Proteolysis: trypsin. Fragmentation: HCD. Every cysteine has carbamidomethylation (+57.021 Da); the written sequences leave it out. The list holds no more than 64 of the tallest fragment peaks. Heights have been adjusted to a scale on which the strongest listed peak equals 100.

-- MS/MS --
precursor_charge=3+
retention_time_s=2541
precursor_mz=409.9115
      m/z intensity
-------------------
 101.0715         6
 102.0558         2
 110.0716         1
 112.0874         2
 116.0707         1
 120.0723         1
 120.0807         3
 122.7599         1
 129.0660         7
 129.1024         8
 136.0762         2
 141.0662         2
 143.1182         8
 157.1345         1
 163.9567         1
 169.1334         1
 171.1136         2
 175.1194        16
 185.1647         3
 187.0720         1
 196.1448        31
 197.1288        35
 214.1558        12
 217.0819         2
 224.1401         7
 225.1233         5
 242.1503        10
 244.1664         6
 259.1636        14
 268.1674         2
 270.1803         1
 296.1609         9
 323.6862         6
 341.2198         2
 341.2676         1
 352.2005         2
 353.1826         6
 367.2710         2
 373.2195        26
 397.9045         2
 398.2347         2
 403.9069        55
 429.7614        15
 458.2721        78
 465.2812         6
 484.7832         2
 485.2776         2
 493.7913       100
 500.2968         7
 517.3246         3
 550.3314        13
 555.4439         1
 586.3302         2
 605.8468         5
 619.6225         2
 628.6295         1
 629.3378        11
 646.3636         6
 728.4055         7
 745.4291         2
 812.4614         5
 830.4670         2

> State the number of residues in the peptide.
11 residues long.

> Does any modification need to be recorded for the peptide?
Modifications to report: none.

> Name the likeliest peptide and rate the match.
#1 QLAGLVESVRR (99%)

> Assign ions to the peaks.
a1 101.0715 | imm. E 102.0558 | imm. R-17 112.0874 | internal-AG 129.0660 | internal-GL-28 143.1182 | internal-GL 171.1136 | y1 175.1194 | a2 214.1558 | internal-ES 217.0819 | b2-18 224.1401 | b2-17 225.1233 | b2 242.1503 | y4(2+) 259.1636 | internal-GLV 270.1803 | b3-17 296.1609 | y5(2+) 323.6862 | internal-AGLV 341.2198 | b4-18 352.2005 | b4-17 353.1826 | y6(2+) 373.2195 | prec-18(3+) 403.9069 | y7(2+) 429.7614 | y8(2+) 458.2721 | b5-18 465.2812 | y9-18(2+) 484.7832 | y9-17(2+) 485.2776 | y9(2+) 493.7913 | y4-17 500.2968 | y4 517.3246 | y10(2+) 550.3314 | y5-17 629.3378 | y5 646.3636 | y6-17 728.4055 | y6 745.4291

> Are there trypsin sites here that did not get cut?
Missed cleavage count: 1; located after R10.

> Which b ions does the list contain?
b2.

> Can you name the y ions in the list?
y1, y4, y5, y6, y7, y8, y9 and y10.